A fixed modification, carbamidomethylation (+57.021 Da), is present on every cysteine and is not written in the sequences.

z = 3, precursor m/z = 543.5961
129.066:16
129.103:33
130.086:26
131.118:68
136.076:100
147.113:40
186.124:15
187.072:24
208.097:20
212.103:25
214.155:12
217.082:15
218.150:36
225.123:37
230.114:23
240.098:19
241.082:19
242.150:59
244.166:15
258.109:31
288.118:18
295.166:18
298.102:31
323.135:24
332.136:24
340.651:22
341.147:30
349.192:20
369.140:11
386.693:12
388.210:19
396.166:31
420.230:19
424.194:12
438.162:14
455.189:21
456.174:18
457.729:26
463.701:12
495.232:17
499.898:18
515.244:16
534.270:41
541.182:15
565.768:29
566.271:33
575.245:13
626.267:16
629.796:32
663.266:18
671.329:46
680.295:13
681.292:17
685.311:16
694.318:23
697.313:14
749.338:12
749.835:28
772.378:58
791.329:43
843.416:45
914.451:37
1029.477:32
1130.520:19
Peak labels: 147.113 -> y1 +K, 218.150 -> y2 +A, 349.192 -> y3 +M, 420.230 -> y4 +A, 534.270 -> y5 +N, 671.329 -> y6 +H, 772.378 -> y7 +T, 386.693 -> y7++, 843.416 -> y8 +A, 914.451 -> y9 +A, 457.729 -> y9++, 1029.477 -> y10 +D, 515.244 -> y10++, 1130.520 -> y11 +T, 565.768 -> y11++, 629.796 -> y13++ +GA, 694.318 -> y14++ +E, 242.150 -> b2 +IQ, 129.103 -> y1-H2O, 130.086 -> y1-NH3, 685.311 -> y14-H2O++, 749.338 -> y15-H2O++, 749.835 -> y15-NH3++, 225.123 -> b2-NH3, 697.313 -> b7-H2O, 214.155 -> a2, 129.066 -> int(GA), 187.072 -> int(EG), 212.103 -> int(GAT-H2O), 217.082 -> int(TD), 230.114 -> int(GAT), 240.098 -> int(QE-H2O), 258.109 -> int(QE), 288.118 -> int(ATD), 424.194 -> int(ATHN), 566.271 -> y11++ isotope
Peptide matches:
- IQEGATDAATHNAMAK (prob. 99%)
Mods: none | Elemental formula: C66H109N21O25S | Theoretical neutral mass: 1627.7624 Da | Error: +2.5 ppm | Matched intensity: 59% | Bond coverage: 13 of 15

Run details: Protease for the digest: trypsin. The fragmentation method was HCD.